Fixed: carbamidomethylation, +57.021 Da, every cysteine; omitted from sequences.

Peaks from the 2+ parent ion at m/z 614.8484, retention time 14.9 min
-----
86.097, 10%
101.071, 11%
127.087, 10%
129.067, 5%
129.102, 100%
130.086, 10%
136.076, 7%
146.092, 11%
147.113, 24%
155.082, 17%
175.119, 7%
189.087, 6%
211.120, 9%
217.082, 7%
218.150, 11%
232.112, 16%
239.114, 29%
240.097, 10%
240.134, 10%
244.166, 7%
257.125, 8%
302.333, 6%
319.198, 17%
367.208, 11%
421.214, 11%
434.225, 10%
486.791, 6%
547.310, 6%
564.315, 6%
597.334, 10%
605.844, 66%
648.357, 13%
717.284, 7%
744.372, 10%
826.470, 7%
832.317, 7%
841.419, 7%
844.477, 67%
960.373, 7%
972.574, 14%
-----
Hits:
  QQKPVTIDTAK, probability 99%
Modified residues: none
Chemical formula: C53H93N15O18
Error: -0.0 ppm
Intensity explained: 73%
Bonds covered: 8 of 10
Protein's organism: Giardia duodenalis
Measured neutral mass: 1227.682 Da
Marked peaks:
129.102  y1-H2O
844.477  y8
605.844  precursor-H2O^2+
239.114  b2-H2O
147.113  y1
319.198  y3
972.574  y9
648.357  y6
367.208  b3-H2O
218.150  y2
101.071  a1
86.097  imm. L/I
130.086  y1-NH3
434.225  y4
240.097  b2-NH3
257.125  b2
217.082  int. DT
826.470  y8-H2O
189.087  int. DT-CO
486.791  y9^2+
547.310  y5
564.315  b5-NH3

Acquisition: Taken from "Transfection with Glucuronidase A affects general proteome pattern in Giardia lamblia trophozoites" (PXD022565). The sample is from Giardia duodenalis assemblage B. The sample: strain: WBC6; material: trophozoites; genotype: wild type (untransfected); medium: modified TYI-S-33. Proteolytic enzyme: trypsin. Data were collected with HCD fragmentation on Q Exactive HF.